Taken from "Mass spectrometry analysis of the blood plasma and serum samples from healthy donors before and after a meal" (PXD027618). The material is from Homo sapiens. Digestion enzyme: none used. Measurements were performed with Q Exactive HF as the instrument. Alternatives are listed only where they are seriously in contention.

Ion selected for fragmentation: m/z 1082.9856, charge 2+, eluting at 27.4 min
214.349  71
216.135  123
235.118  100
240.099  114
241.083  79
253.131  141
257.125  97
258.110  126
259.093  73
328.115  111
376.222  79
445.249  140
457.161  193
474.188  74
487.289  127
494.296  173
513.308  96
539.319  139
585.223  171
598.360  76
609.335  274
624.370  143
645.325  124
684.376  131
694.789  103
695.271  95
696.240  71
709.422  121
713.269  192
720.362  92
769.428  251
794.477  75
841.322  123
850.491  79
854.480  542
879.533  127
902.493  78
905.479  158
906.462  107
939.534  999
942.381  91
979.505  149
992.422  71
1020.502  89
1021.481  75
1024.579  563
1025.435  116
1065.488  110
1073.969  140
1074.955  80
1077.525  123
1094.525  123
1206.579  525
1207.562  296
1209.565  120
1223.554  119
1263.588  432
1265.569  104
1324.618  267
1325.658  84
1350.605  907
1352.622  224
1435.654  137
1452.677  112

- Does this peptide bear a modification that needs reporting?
  Yes. Modification list: cyclisation to pyroglutamate on the N-terminus.

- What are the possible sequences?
  [-17.0265]-QSEEQQQTEDELQDKIHP
Conf.: high
Close rivals: -

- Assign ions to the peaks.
  y2-H2O 235.12, y2 253.13, b3 328.12, b4 457.16, b5 585.22, y5 609.34, b6-H2O 695.27, b6-NH3 696.24, b6 713.27, y6-NH3 720.36, b7 841.32, y7 850.49, b8 942.38, y8 979.51, b17 2+ 1025.44, p-H2O 2+ 1073.97, y9-NH3 1077.53, y10-NH3 1206.58, y11 1324.62, y12-NH3 1435.65, y12 1452.68

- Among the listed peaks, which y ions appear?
  y2, y5, y7, y8, y11 and y12.

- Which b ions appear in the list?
  b3, b4, b5, b6, b7, b8 and b17.